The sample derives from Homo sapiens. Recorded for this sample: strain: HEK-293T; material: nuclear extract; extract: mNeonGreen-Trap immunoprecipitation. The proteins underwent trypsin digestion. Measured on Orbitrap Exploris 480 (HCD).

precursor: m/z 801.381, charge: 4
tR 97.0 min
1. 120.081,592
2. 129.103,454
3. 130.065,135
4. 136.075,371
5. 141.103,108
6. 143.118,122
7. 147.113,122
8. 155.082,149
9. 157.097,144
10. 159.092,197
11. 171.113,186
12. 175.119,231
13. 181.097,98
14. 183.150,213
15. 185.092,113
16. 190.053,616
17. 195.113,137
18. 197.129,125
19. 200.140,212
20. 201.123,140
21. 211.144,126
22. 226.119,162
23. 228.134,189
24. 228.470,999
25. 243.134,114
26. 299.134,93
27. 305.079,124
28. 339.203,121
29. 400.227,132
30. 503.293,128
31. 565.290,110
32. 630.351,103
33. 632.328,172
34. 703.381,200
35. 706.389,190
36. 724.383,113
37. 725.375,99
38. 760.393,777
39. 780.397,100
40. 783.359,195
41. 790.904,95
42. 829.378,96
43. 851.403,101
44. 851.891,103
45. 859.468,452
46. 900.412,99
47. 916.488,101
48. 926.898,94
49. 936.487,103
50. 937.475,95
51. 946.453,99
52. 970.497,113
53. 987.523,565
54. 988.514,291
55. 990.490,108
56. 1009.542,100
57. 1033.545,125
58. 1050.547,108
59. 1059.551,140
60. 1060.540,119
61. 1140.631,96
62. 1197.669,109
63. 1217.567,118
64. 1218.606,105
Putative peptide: [+42.0106]-M[+15.9949]DPSNWSSFIFQGHAQNPLQVGAELQSR
Estimated probability: 0.90
Mods: acetylation on the N-terminus and oxidation on M1
Formula: C140H208N40O45S
Calculated mass: 3201.4938 Da
Backbone bonds with an ion: 11 of 27
From protein: Isoform 3 of Myc-associated zinc finger protein (MAZ, P56270-3)
Ion assignments:
120.081: immonium F
159.092: immonium W
175.119: y1
190.053: b1
228.134: int(VGA)
299.134: int(PSN)
305.079: b2
339.203: int(PLQ)
503.293: y4
632.328: y5
703.381: y6
760.393: y7
859.468: y8
970.497: y9-NH3
987.523: y9
990.490: y18^2+
1197.669: y11